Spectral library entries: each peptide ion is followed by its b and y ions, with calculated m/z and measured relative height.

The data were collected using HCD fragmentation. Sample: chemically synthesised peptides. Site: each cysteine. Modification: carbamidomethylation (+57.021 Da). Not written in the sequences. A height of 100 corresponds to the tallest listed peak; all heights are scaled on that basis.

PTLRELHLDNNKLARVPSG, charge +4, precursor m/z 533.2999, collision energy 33
163.071,4 (y2)
199.108,7 (b2)
260.124,19 (y3)
299.171,6 (b5²⁺)
424.243,28 (b7²⁺)
480.785,10 (b8²⁺)
515.294,11 (y5)
515.623,7 (b13³⁺)
528.301,10 (y10²⁺)
538.298,25 (b9²⁺)
539.302,7 (b14³⁺)
585.815,7 (y11²⁺)
586.331,100 (y6)
591.336,15 (b15³⁺)
595.320,21 (b10²⁺)
597.336,12 (b5)
624.359,8 (b16³⁺)
642.357,17 (y12²⁺)
644.697,8 (y17³⁺)
652.341,19 (b11²⁺)
678.380,25 (y18³⁺)
699.415,83 (y7)
710.420,19 (b6)
710.886,7 (y13²⁺)
716.389,7 (b12²⁺)
847.478,11 (b7)

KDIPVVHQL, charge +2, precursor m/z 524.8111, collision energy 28
132.102,2 (y1)
244.129,17 (b2)
260.160,12 (y2)
346.708,3 (y6²⁺)
357.213,44 (b3)
395.235,8 (b7²⁺)
397.219,30 (y3)
403.250,2 (y7²⁺)
454.266,1 (b4)
459.264,29 (b8²⁺)
496.288,10 (y4)
553.334,3 (b5)
595.356,5 (y5)
652.403,14 (b6)
692.409,100 (y6)
789.462,32 (b7)
805.493,21 (y7)
920.520,23 (y8)

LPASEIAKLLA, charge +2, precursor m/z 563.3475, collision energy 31
203.139,33 (y2)
211.144,37 (b2)
282.181,16 (b3)
316.223,3 (y3)
369.213,5 (b4)
405.740,34 (b8²⁺)
444.318,18 (y4)
462.282,52 (b9²⁺)
498.256,28 (b5)
506.806,100 (y10²⁺)
515.355,21 (y5)
518.824,8 (b10²⁺)
611.340,14 (b6)
628.439,13 (y6)
682.377,22 (b7)
757.482,10 (y7)
810.472,51 (b8)
844.514,34 (y8)
915.551,32 (y9)
923.556,40 (b9)
1012.604,10 (y10)
1036.640,2 (b10)

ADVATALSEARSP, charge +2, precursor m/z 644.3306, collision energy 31
116.071,13 (y1)
187.071,18 (b2)
203.103,14 (y2)
286.140,61 (b3)
357.177,19 (b4)
359.204,10 (y3)
380.203,1 (y7²⁺)
430.241,35 (y4)
458.225,12 (b5)
529.262,11 (b6)
543.283,3 (b11²⁺)
559.283,24 (y5)
642.346,5 (b7)
646.315,100 (y6)
729.378,4 (b8)
759.400,86 (y7)
830.437,69 (y8)
931.484,79 (y9)
1002.521,45 (y10)
1085.559,10 (b11)
1101.590,3 (y11)
1172.591,5 (b12)

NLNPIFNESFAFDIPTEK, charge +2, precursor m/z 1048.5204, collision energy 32
147.113,3 (y1)
228.134,55 (b2)
276.155,7 (y2)
342.177,19 (b3)
377.203,7 (y3)
439.230,9 (b4)
474.256,100 (y4)
552.314,2 (b5)
587.340,25 (y5)
699.382,1 (b6)
702.367,10 (y6)
849.435,10 (y7)
877.935,5 (y15²⁺)
920.472,10 (y8)
1067.541,7 (y9)
1154.573,13 (y10)
1283.615,7 (y11)
1397.658,11 (y12)
1544.727,14 (y13)
1657.811,2 (y14)
1754.864,10 (y15)